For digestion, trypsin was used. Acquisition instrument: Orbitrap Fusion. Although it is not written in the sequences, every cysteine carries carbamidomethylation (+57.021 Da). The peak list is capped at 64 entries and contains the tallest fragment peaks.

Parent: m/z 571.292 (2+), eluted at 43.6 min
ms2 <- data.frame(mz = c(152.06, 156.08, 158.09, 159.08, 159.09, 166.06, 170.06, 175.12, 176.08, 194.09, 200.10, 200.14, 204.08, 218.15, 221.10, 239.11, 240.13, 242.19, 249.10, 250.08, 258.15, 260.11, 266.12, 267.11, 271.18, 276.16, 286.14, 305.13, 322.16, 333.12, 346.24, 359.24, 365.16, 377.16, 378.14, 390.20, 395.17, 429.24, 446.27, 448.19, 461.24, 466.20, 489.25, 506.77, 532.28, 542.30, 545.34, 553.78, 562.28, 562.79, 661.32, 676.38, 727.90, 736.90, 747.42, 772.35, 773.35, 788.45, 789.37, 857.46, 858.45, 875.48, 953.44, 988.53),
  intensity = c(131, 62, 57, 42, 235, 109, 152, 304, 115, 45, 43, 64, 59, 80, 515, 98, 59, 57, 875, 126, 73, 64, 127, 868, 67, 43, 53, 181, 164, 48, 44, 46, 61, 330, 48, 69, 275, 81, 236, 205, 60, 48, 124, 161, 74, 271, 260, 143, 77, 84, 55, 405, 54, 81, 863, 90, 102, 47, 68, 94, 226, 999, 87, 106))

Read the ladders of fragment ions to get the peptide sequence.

Precursor at m/z 571.292 and 2+, hence neutral mass 1140.569 Da.

y series, read from the C-terminus, starting from water plus a proton (19.018):
y1 175.12: +156.10 = R
y3 359.24: +184.12 = a gap consistent with A + L/I
y4 446.27: +87.03 = S
y5 545.34: +99.07 = V
y6 676.38: +131.04 = M
y7 747.42: +71.04 = A
y8 875.48: +128.06 = Q
What remains between the final y ion and the whole peptide (MH+)? 266.10 = a gap consistent with E + H

b series, read from the N-terminus, beginning at a proton (1.007):
b2 267.11: +266.10 = a gap consistent with E + H
b3 395.17: +128.06 = Q
b4 466.20: +71.03 = A

Together the steps give [gap 266.10]QAMVS[gap 184.12]R, with each open stretch written as its mass.

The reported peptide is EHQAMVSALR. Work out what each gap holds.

EH accounts for the 266.10 gap (calc. 266.102).
AL accounts for the 184.12 gap (calc. 184.121).
Its calculated mass is 1140.571 Da, and the precursor gives 1140.569.

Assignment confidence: very strong
Explained peaks: 875.48 -> y8, 249.10 -> b2-H2O, 267.11 -> b2, 747.42 -> y7, 676.38 -> y6, 377.16 -> b3-H2O, 175.12 -> y1, 395.17 -> b3, 545.34 -> y5, 446.27 -> y4, 858.45 -> y8-NH3, 448.19 -> b4-H2O, 506.77 -> y9++, 266.12 -> HQ internal, 239.11 -> a2, 857.46 -> y8-H2O, 562.79 -> precursor-H2O++ iso1, 429.24 -> y4-NH3, 562.28 -> precursor-H2O++, 258.15 -> VSA internal, 271.18 -> y2-NH3, 240.13 -> VSA-H2O internal, 158.09 -> y1-NH3, 378.14 -> b3-NH3, 466.20 -> b4, 359.24 -> y3, 200.10 -> QA internal, 159.08 -> SA internal